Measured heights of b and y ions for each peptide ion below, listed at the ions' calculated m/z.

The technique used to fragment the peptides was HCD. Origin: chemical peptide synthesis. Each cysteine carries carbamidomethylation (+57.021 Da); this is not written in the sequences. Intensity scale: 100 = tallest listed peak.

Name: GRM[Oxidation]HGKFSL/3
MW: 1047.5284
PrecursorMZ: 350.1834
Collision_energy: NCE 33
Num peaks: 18
110.071 54 Imm-H
132.102 100 y1
214.130 49 b2
219.134 32 y2
249.616 12 b4(2+)
278.126 14 b5(2+)
342.174 36 b6(2+)
344.692 16 y6(2+)
361.165 7 b3
415.708 11 b7(2+)
418.210 19 y7(2+)
459.224 5 b8(2+)
494.297 4 y4
498.224 20 b4
551.319 21 y5
555.246 23 b5
683.341 5 b6
688.378 5 y6

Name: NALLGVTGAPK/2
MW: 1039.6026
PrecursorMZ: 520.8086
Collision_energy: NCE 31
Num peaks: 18
147.113 2 y1
186.087 51 b2
244.166 42 y2
299.171 87 b3
315.203 5 y3
371.727 2 y8(2+)
372.224 9 y4
412.255 5 b4
428.269 1 y9(2+)
469.277 3 b5
473.272 16 y5
568.345 1 b6
572.340 9 y6
629.362 100 y7
742.446 90 y8
797.452 1 b9
855.530 39 y9
926.567 2 y10

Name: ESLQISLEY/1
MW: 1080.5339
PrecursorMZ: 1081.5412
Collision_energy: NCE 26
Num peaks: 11
217.082 4 b2
311.124 7 y2
330.166 18 b3
424.208 3 y3
458.225 100 b4
571.309 95 b5
624.324 21 y5
658.341 46 b6
752.383 13 y6
771.425 37 b7
900.467 57 b8

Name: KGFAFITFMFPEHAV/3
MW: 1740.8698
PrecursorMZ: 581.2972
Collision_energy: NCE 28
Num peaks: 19
118.086 12 y1
189.123 7 y2
276.642 17 y5(2+)
326.182 16 y3
350.177 16 y6(2+)
383.218 7 b7(2+)
415.697 5 y7(2+)
455.225 4 y4
489.231 4 y8(2+)
551.298 20 b5
552.278 100 y5
664.382 20 b6
699.346 69 y6
765.429 35 b7
830.387 28 y7
912.498 55 b8
977.455 8 y8
1043.538 30 b9
1078.503 4 y9